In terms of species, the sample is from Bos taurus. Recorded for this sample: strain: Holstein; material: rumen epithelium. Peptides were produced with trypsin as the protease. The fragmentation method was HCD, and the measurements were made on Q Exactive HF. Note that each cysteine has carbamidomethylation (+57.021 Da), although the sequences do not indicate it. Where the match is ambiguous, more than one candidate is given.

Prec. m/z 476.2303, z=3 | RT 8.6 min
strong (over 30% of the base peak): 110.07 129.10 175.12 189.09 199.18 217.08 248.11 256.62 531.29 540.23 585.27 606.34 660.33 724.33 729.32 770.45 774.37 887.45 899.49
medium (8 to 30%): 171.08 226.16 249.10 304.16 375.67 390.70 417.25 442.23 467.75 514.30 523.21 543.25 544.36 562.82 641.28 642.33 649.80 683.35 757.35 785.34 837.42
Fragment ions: y1 at 175.12, y2 at 304.16, y3 at 417.25, y4 at 531.29, y5 at 660.33, y6 at 774.37, y7 at 887.45, y10^2 at 649.80, b4 at 540.23, y6-17 at 757.35, y10-17^2 at 641.28, b4-17 at 523.21, b6-17^2 at 375.67, imm(H) at 110.07
Potential peptides:
1. KNCHLNENIER 0.99
Mods: only the fixed ones
Monoisotopic mass: 1425.6783 Da
Precursor error: -6.5 ppm
Explained intensity: 44%
Bonds covered: 8 of 10
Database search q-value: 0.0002
Source protein: Isopentenyl-diphosphate Delta-isomerase 1 (IDI1, Q1LZ95)
Organism: Bos taurus
Observed mass: 1425.669 Da
Order not shown by the fragments: N2-H4